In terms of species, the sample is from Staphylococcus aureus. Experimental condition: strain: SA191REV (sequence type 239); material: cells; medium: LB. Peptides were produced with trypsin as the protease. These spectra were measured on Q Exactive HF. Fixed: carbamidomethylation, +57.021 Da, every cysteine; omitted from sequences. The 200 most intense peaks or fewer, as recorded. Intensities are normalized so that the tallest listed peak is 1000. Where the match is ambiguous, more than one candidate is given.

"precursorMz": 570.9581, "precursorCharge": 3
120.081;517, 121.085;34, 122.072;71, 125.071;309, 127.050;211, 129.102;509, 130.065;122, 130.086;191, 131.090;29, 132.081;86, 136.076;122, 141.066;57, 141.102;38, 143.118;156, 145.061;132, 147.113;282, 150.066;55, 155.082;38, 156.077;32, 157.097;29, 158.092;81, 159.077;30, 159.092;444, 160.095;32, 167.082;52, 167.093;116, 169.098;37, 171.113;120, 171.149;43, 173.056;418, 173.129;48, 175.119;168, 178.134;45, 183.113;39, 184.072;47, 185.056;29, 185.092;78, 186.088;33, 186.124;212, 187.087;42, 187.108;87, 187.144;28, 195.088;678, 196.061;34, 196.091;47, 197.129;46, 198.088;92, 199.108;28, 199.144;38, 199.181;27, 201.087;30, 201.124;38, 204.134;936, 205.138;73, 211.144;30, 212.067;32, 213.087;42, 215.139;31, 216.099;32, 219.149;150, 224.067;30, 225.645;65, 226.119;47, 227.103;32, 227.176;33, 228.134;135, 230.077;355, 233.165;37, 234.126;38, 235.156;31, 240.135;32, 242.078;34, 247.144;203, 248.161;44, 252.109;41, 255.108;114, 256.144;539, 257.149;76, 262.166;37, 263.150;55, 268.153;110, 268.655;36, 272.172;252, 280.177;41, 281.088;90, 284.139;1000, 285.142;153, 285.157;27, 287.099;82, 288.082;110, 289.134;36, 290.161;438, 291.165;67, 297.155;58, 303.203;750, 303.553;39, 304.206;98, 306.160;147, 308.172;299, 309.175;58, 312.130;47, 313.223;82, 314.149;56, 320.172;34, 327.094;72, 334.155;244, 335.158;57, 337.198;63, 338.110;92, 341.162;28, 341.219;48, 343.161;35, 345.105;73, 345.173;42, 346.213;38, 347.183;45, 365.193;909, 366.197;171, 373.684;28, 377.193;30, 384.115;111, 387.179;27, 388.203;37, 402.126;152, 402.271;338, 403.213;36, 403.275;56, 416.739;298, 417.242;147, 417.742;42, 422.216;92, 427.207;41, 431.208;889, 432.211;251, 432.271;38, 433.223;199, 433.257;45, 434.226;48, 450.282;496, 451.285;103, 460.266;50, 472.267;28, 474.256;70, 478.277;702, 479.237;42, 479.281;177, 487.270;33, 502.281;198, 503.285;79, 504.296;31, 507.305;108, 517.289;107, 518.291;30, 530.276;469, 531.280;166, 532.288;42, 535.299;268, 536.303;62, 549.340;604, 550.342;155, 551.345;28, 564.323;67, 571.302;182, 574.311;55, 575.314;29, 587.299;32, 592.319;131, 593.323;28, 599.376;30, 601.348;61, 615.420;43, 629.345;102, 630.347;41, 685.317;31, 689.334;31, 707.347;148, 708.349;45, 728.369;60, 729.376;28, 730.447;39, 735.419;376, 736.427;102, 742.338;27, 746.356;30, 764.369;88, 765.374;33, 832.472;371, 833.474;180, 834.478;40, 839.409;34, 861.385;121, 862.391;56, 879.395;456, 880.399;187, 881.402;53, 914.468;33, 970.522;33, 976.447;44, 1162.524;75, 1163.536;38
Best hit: HGLGIGGDGDPWFVVGK
Confidence in the match: very strong
PTMs: none
Mass error: -0.0 ppm
Intensity explained: 79%
Bond coverage: 15 of 16
Protein match: tRNA-specific 2-thiouridylase MnmA (mnmA, Q931Q6)
Protein's organism: Staphylococcus aureus
Observed mass: 1709.852 Da
Peak annotations: 284.139: internal-PW, 204.134: y2, 365.193: b4, 431.208: internal-PWF, 303.203: y3, 478.277: b5, 195.088: b2, 549.340: y5, 256.144: internal-PW-CO, 120.081: immonium F, 129.102: y1-H2O, 450.282: a5, 530.276: internal-PWFV, 879.395: b10, 159.092: immonium W, 290.161: b3-H2O, 173.056: internal-GD, 735.419: y6, 832.472: y7, 230.077: internal-GGD, 402.271: y4, 308.172: b3, 416.739: y7²⁺, 147.113: y1, 535.299: b6, 432.211: internal-PWF isotope, 334.155: internal-WF, 186.124: y2-H2O, 247.144: internal-FV, 433.223: internal-WFV, 130.086: y1-NH3, 880.399: b10 isotope, 833.474: y7 isotope, 479.281: b5 isotope, 366.197: b4 isotope, 531.280: internal-PWFV isotope, 143.118: internal-GL-CO, 550.342: y5 isotope, 285.142: internal-PW isotope, 219.149: internal-FV-CO, 707.347: b8, 306.160: internal-WF-CO, 417.242: y7²⁺ isotope, 228.134: internal-GLG, 145.061: internal-GD-CO, 592.319: b7, 861.385: b10-H2O, 171.113: internal-GL, 167.093: a2, 288.082: internal-DGD, 268.153: b6²⁺, 507.305: a6, 517.289: b6-H2O, 451.285: a5 isotope, 629.345: internal-PWFVV, 736.427: y6 isotope, 304.206: y3 isotope, 764.369: b9, 187.108: y2-NH3, 287.099: internal-GGDG, 185.092: internal-DP-CO, 257.149: internal-PW-CO isotope, 1162.524: b12, 205.138: y2 isotope, 345.105: internal-GDGD, 474.256: y8²⁺, 291.165: b3-H2O isotope, 564.323: a7, 337.198: a4, 536.303: b6 isotope, 309.175: b3 isotope, 335.158: internal-WF isotope, 403.275: y4 isotope, 862.391: b10-H2O isotope, 574.311: b7-H2O, 881.402: b10 2nd isotope, 460.266: b5-H2O, 434.226: internal-WFV isotope, 341.219: internal-GLGI, 196.091: b2 isotope, 708.349: b8 isotope, 347.183: b4-H2O, 976.447: b11, 171.149: internal-VV-CO, 417.742: y7²⁺ 2nd isotope, 532.288: internal-WFVV, 213.087: internal-DP, 345.173: b8-H2O²⁺, 280.177: a3, 630.347: internal-PWFVV isotope, 834.478: y7 2nd isotope, 346.213: internal-FVV, 199.144: internal-VV, 1163.536: b12 isotope, 268.655: b6²⁺ isotope, 343.161: internal-IGGD, 121.085: immonium F isotope, 765.374: b9 isotope, 160.095: immonium W isotope, 689.334: b8-H2O, 518.291: b6-H2O isotope, 746.356: b9-H2O, 157.097: internal-VG, 131.090: y1-NH3 isotope, 575.314: b7-H2O isotope, 593.323: b7 isotope, 373.684: b9-H2O²⁺, 551.345: y5 2nd isotope, 285.157: internal-GIGG